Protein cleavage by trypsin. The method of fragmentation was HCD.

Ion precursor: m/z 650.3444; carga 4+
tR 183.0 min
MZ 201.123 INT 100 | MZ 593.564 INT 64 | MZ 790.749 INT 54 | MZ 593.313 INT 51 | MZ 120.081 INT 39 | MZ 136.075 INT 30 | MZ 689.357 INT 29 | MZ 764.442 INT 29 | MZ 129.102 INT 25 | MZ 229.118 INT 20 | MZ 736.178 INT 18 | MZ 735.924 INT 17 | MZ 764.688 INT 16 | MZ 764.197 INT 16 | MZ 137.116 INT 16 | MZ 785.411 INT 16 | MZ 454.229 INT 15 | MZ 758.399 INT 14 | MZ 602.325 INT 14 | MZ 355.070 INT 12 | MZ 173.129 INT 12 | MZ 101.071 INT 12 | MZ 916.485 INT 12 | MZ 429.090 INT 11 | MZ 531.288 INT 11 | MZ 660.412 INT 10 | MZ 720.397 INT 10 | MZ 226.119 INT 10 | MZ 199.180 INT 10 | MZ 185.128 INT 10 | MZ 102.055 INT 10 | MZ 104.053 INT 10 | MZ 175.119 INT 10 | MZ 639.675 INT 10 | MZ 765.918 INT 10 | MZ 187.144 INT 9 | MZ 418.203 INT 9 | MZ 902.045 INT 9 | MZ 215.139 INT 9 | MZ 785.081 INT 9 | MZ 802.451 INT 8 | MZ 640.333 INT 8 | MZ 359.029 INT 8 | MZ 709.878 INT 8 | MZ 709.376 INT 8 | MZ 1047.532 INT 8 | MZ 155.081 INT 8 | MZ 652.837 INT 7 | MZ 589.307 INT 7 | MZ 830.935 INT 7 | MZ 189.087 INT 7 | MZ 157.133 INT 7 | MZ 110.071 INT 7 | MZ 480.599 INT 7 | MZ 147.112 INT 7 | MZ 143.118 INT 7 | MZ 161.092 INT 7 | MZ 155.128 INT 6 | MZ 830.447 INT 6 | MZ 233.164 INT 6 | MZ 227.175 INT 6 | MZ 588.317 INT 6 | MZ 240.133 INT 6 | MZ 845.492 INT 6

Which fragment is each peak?
175.119	y1
418.203	y3
531.288	y4
602.325	y5
689.357	y6
916.485	y8
1047.532	y9
588.317	y10^2+
652.837	y11^2+
709.376	y12^2+
765.918	y13^2+
830.447	y14^2+
639.675	y16^3+
758.399	y20^3+
790.749	y21^3+
593.313	y21^4+
229.118	b2
454.229	b5
785.411	y7-NH3
201.123	a2
226.119	internal-PGA
101.071	immonium Q
102.055	immonium E
104.053	immonium M
593.564	y21^4+ M+1
709.878	y12^2+ M+1

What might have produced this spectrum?
* DLPGALDEKELIEKMNLSAIQDR: 99%